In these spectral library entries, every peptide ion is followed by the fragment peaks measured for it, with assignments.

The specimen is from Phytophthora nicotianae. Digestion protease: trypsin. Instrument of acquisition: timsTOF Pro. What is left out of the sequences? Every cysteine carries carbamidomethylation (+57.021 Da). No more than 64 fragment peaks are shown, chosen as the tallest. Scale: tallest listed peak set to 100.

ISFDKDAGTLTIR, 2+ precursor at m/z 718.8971
660.406 2 y6+
731.448 2 y7+
778.397 2
846.471 3 y8+
974.573 2 y9+
1089.594 1 y10+
1236.652 4 y11+
1323.693 6 y12+
1392.719 1
1418.764 4
1436.780 100 precursor+
Assignment confidence: 99%